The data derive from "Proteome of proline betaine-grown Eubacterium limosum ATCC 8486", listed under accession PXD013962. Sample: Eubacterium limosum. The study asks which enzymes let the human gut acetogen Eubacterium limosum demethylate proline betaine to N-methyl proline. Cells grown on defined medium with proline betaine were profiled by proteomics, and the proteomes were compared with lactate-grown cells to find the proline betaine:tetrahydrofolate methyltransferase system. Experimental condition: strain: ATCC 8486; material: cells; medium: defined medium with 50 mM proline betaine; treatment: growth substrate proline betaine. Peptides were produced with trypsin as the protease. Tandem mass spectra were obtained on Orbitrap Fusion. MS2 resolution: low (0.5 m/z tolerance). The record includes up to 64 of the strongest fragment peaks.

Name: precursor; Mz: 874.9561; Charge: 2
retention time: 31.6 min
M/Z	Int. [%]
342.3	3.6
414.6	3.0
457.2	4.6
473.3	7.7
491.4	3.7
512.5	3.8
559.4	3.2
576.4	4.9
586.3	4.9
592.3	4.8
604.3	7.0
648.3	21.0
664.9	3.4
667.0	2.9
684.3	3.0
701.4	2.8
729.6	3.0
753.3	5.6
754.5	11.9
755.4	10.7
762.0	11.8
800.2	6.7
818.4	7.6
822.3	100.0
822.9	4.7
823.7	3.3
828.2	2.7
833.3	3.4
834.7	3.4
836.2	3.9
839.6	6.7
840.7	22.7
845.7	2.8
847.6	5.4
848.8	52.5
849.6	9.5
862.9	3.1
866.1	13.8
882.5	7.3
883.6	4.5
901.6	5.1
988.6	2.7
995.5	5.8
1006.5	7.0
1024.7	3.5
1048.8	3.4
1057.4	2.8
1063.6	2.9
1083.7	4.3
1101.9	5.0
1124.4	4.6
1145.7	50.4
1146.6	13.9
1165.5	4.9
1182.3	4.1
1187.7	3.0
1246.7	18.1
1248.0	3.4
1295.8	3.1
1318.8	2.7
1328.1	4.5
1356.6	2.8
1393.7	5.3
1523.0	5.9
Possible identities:
  IIEFTPSLSISEEQR (0.99)
Molecular formula: C77H125N19O27 | Monoisotopic mass: 1747.8992 Da | Precursor error: -0.9 ppm | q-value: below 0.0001 | Precursor neutral mass: 1747.898 Da
Peak identities: 576.4 a5 | 586.3 b5-H2O | 604.3 b5 | 648.3 y5 | 701.4 b6 | 762.0 y13++ | 866.1 parent-H2O++ | 901.6 b8 | 988.6 b9 | 1083.7 b10-H2O | 1145.7 y10 | 1146.6 y10 isotope | 1246.7 y11 | 1393.7 y12